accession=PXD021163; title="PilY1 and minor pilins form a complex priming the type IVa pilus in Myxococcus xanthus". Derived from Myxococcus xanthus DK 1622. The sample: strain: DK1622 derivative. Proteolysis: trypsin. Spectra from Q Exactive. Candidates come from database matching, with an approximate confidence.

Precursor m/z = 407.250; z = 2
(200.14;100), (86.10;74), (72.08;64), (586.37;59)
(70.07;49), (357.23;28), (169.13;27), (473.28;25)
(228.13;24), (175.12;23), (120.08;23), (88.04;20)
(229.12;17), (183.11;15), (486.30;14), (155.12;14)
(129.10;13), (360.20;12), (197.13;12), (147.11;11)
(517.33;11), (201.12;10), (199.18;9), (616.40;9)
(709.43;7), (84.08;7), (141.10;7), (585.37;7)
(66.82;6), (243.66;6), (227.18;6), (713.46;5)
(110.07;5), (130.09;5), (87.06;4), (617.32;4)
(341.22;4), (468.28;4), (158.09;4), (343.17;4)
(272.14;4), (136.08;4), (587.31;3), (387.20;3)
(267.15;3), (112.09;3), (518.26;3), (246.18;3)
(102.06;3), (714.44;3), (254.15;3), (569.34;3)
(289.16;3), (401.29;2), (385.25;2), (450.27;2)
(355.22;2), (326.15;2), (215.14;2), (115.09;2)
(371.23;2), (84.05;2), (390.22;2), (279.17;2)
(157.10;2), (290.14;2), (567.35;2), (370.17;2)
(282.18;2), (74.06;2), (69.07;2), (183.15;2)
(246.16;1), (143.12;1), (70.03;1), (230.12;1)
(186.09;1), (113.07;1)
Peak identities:
- y1 +R, 175.12
- y2 +N, 289.16
- y3 +A, 360.20
- y4 +L, 473.28
- y5 +L, 586.37
- b2 +NI, 228.13
- b3 +L, 341.22
- y1-NH3, 158.09
- y2-NH3, 272.14
- y3-NH3, 343.17
- y5-NH3, 569.34
- a1, 87.06
- a2, 200.14
- int(AN), 186.09
- int(IL-CO), 199.18
- int(IL), 227.18
- immonium L/I, 86.10
- immonium R-NH3, 112.09
Possible sequences:
  NILLANR: 0.99
PTMs: none; Calculated monoisotopic mass: 812.4868 Da; Cleavages seen: 5 of 6; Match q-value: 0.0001; Protein match: Desaturase (MXAN_2696, Q1D8W0); Precursor neutral mass: 812.485 Da; Order not shown by the fragments: N1-I2
Probable second peptide in the scan: VPVGTLVK/2 at m/z 406.77, with y1 147.11, b2 197.13, y2 246.18, y5 517.33, b6 567.35, y6 616.40, y7 713.46